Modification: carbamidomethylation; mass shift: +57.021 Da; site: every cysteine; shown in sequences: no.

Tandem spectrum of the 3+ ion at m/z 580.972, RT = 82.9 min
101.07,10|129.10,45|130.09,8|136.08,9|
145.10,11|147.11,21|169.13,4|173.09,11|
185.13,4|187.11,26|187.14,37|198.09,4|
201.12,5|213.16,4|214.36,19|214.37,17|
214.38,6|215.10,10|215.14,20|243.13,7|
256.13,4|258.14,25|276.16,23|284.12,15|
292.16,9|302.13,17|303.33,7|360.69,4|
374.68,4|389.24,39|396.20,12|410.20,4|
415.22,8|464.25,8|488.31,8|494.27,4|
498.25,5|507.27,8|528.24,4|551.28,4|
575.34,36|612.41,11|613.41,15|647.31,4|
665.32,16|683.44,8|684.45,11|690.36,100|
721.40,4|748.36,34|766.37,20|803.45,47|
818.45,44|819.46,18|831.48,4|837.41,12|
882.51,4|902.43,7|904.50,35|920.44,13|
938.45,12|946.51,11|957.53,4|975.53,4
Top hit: KYTASGGTATLDSVIEK
Estimated confidence: 0.99
Lower-ranked matches: none close
Modified residues: none
Molecular formula: C75H125N19O28
Intensity explained: 73%
Bond coverage: 13 of 16
Precursor neutral mass: 1739.894 Da
Identified fragments:
y1-H2O+	129.10
y1-NH3+	130.09
immonium Y	136.08
internal TA-CO	145.10
y1+	147.11
internal TA	173.09
internal SV	187.11
internal TL-CO	187.14
internal VI	213.16
internal TL	215.14
internal IE	243.13
y2-H2O+	258.14
y2+	276.16
internal DSV-H2O	284.12
b2+	292.16
internal DSV	302.13
b8-H2O++	374.68
y3+	389.24
b9-H2O++	410.20
internal LDSV	415.22
b4+	464.25
y4+	488.31
b5+	551.28
y5+	575.34
b7-H2O+	647.31
b7+	665.32
y6+	690.36
b8-H2O+	748.36
b8+	766.37
y7+	803.45
b9+	837.41
y8+	904.50
b10-H2O+	920.44
b10+	938.45
y9-H2O+	957.53
y9+	975.53

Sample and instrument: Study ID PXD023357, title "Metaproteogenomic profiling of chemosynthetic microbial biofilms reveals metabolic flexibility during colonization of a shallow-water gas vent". Experimental condition: organism: microbial mat metagenome (Epsilon- and Gammaproteobacteria); material: filamentous microbial biofilm; setting: shallow-water marine gas vent, about 3 m depth; extract: total protein, Laemmli buffer and urea, in-gel trypsin digest; method: label-free nanoLC-MS/MS, C18, Q Exactive HF, data-dependent acquisition. Digestion: trypsin.